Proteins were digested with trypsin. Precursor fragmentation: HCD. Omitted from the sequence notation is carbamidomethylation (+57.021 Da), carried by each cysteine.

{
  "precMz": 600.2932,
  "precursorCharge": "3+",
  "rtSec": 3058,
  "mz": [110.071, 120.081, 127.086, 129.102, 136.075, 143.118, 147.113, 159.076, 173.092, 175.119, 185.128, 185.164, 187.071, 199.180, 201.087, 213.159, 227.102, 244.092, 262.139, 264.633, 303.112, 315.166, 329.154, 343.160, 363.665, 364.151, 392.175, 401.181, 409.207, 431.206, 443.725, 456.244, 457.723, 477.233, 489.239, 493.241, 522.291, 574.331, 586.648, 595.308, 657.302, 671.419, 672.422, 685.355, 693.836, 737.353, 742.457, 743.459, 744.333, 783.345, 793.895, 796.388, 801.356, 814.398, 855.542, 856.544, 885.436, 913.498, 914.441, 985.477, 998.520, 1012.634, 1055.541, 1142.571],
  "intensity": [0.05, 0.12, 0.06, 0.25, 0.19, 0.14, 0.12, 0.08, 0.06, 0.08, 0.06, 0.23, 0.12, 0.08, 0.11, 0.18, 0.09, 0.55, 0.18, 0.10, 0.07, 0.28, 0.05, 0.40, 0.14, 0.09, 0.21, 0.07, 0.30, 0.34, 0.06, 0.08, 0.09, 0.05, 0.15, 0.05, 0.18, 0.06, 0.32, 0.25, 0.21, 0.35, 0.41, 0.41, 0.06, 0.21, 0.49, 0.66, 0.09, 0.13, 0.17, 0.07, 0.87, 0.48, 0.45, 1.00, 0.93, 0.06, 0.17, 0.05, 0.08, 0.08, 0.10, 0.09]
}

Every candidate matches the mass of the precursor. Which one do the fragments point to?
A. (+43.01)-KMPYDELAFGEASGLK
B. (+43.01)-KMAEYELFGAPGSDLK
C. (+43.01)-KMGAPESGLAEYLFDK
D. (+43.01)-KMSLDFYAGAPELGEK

C, i.e. (+43.01)-KMGAPESGLAEYLFDK. Compare the matched b and y ions: 2 for A, 2 for B, 21 for C and 2 for D.

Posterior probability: 99%
Fragment ions: 120.081 is F immonium; 129.102 is y1-H2O; 136.075 is Y immonium; 147.113 is y1; 173.092 is internal AE-CO; 185.128 is internal LA; 201.087 is internal AE; 227.102 is internal PE; 262.139 is y2; 264.633 is b5²⁺; 329.154 is b6²⁺; 363.665 is b7-H2O²⁺; 364.151 is internal AEY; 401.181 is b8²⁺; 409.207 is y3; 431.206 is b4; 457.723 is b9²⁺; 477.233 is internal LAEY; 493.241 is b10²⁺; 522.291 is y4; 657.302 is b6; 685.355 is y5; 744.333 is b7; 783.345 is b8-H2O; 796.388 is y6-H2O; 801.356 is b8; 814.398 is y6; 885.436 is y7; 914.441 is b9; 985.477 is b10; 998.520 is y8; 1055.541 is y9; 1142.571 is y10